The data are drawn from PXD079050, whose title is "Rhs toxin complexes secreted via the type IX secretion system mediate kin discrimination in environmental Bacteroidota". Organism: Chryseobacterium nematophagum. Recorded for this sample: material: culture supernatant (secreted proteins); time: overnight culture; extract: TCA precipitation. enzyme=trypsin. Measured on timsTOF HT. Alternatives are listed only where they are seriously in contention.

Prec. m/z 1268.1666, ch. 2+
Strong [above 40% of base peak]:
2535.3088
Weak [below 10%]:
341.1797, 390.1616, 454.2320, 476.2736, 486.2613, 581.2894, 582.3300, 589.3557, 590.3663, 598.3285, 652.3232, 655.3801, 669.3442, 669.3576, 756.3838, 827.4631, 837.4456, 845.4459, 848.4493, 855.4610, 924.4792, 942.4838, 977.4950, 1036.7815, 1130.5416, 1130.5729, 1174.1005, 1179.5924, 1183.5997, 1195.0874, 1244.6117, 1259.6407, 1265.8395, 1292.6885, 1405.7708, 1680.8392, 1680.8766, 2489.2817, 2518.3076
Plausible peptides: {"VALENAASVSGMLLTTEC(cam)VITEVK": "confident, 99%"}
Elemental formula: C108H187N27O38S2 | Theoretical neutral mass: 2534.2972 Da | Share of listed intensity explained: 83% | From protein: Chaperonin GroEL (groL, A0A3M7TK91) | Protein positions: 502-525 | Observed mass: 2534.319 Da
Annotated peaks:
mz,ion
476.27,y4+
589.36,y5+
848.45,y7+
977.50,y8+
1179.59,y10+
1292.69,y11+
1405.77,y12+
1680.84,y15+
598.33,b6+
669.36,b7+
756.38,b8+
855.46,b9+
942.48,b10+
1130.54,b12+
1174.10,y22-H2O++
581.29,b6-NH3+
652.32,b7-NH3+
837.45,b9-H2O+
924.48,b10-H2O+
827.46,a9+
1259.64,p-NH3++
2535.31,p+